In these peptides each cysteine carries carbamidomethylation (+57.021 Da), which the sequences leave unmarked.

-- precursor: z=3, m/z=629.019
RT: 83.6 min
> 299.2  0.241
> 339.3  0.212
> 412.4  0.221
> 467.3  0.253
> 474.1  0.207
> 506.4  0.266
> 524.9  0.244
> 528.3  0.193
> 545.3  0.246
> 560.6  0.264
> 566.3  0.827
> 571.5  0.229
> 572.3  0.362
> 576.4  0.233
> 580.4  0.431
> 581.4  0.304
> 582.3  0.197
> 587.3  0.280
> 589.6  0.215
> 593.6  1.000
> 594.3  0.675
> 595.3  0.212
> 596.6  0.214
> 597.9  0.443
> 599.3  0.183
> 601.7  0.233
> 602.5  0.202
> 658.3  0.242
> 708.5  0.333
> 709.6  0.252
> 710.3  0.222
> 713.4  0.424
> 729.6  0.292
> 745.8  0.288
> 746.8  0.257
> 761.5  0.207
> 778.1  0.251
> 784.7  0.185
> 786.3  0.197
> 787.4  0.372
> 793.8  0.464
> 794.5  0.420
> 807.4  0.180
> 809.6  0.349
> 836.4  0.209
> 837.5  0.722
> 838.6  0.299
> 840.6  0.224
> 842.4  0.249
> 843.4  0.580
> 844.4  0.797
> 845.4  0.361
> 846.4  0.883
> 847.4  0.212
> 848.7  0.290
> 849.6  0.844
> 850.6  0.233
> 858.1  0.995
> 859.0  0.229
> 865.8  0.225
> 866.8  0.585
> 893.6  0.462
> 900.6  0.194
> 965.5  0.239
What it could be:
- VAQEK[Label:13C(6)15N(2)]DQLQEQLQALK[Label:13C(6)15N(2)] (prob. 99%)
Elemental formula: C68[13C]12H137N19[15N]4O28
Calculated mass: 1884.0287 Da
Share of listed intensity explained: 27%
Bonds covered: 12 of 15
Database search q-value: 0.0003
Protein: Nuclear mitotic apparatus protein 1 (NUMA1, Q14980)
Location: 693-708
Organism: Homo sapiens
Observed mass: 1884.035 Da
Marked peaks:
> 299.2  0.241 b3
> 339.3  0.212 y3
> 412.4  0.221 n/a
> 467.3  0.253 y4
> 474.1  0.207 n/a
> 506.4  0.266 n/a
> 524.9  0.244 b9²⁺
> 528.3  0.193 n/a
> 545.3  0.246 n/a
> 560.6  0.264 n/a
> 566.3  0.827 n/a
> 571.5  0.229 n/a
> 572.3  0.362 n/a
> 576.4  0.233 n/a
> 580.4  0.431 y5
> 581.4  0.304 n/a
> 582.3  0.197 n/a
> 587.3  0.280 n/a
> 589.6  0.215 b10²⁺
> 593.6  1.000 n/a
> 594.3  0.675 n/a
> 595.3  0.212 n/a
> 596.6  0.214 n/a
> 597.9  0.443 n/a
> 599.3  0.183 n/a
> 601.7  0.233 n/a
> 602.5  0.202 n/a
> 658.3  0.242 n/a
> 708.5  0.333 y6
> 709.6  0.252 n/a
> 710.3  0.222 n/a
> 713.4  0.424 n/a
> 729.6  0.292 y12²⁺
> 745.8  0.288 n/a
> 746.8  0.257 n/a
> 761.5  0.207 n/a
> 778.1  0.251 n/a
> 784.7  0.185 n/a
> 786.3  0.197 n/a
> 787.4  0.372 n/a
> 793.8  0.464 y13²⁺
> 794.5  0.420 n/a
> 807.4  0.180 b7
> 809.6  0.349 b14²⁺
> 836.4  0.209 n/a
> 837.5  0.722 y7
> 838.6  0.299 y7 isotope
> 840.6  0.224 n/a
> 842.4  0.249 n/a
> 843.4  0.580 n/a
> 844.4  0.797 n/a
> 845.4  0.361 n/a
> 846.4  0.883 n/a
> 847.4  0.212 n/a
> 848.7  0.290 n/a
> 849.6  0.844 n/a
> 850.6  0.233 n/a
> 858.1  0.995 y14²⁺
> 859.0  0.229 n/a
> 865.8  0.225 n/a
> 866.8  0.585 n/a
> 893.6  0.462 y15²⁺
> 900.6  0.194 n/a
> 965.5  0.239 y8

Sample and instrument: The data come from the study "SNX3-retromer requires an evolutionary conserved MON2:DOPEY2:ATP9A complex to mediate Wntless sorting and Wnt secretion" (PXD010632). The sample comes from Homo sapiens. Sample details: strain: RPE-1; material: cell lysate; extract: GFP nanotrap immunoprecipitation; silac channels: GFP (light), GFP-SNX3 (medium), GFP-SNX12 (heavy). enzyme=trypsin. MS instrument: LTQ Orbitrap Velos | fragmentation: CID. MS2 resolution: low (0.5 m/z tolerance).